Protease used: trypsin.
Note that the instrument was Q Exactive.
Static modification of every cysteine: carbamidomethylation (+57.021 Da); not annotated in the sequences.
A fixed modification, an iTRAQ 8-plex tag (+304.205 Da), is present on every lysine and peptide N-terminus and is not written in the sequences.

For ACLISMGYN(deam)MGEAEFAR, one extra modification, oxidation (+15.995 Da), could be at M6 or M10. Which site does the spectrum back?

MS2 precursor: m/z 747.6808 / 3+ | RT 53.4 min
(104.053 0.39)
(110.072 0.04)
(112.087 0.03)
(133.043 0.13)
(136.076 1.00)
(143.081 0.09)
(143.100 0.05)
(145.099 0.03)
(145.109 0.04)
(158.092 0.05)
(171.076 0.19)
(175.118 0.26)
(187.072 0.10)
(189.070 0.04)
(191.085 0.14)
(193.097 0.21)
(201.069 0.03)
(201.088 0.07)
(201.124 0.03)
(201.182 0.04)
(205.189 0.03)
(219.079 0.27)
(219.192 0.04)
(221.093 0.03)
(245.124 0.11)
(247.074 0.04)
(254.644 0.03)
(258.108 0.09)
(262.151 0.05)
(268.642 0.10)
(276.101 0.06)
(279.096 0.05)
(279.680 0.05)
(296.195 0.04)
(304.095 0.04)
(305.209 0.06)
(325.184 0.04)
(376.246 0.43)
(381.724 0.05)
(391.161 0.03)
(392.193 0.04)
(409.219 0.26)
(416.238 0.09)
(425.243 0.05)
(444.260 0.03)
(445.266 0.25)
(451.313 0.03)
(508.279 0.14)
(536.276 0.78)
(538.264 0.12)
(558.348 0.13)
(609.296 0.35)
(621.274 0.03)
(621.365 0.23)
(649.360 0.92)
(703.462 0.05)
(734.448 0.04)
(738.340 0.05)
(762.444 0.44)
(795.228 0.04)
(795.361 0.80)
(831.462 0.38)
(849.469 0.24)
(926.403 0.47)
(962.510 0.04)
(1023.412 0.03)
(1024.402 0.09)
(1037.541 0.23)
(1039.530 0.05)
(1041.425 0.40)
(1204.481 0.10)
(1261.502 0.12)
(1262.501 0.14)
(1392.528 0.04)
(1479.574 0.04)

The modification is located at M10, i.e. ACLISMGYN(deam)M(ox)GEAEFAR. Take y8 at 926.403, b7 at 1037.541 and y9 at 1041.425: this evidence fits M10 and not M6.

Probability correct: 0.98
Assignments: 136.076 -> immonium Y, 649.360 -> b3, 536.276 -> b2, 926.403 -> y8, 762.444 -> b4, 376.246 -> b1, 1041.425 -> y9, 104.053 -> immonium M, 831.462 -> b5-H2O, 219.079 -> int SM, 175.118 -> y1, 849.469 -> b5, 621.365 -> a3, 1037.541 -> b7, 508.279 -> a2, 191.085 -> int SM-CO, 1262.501 -> y11 13C, 133.043 -> immonium C(cam), 1261.502 -> y11, 187.072 -> int GE, 1204.481 -> y10, 1024.402 -> y9-NH3, 258.108 -> int GEA, 305.209 -> whole tag, 276.101 -> int SMG, 158.092 -> y1-NH3, 279.096 -> int YN(deam), 1479.574 -> y13, 734.448 -> a4, 962.510 -> b6-H2O, 189.070 -> int MG, 1392.528 -> y12, 1023.412 -> y9-H2O, 201.124 -> int IS, 112.087 -> immonium R-NH3, 201.069 -> int SM-H2O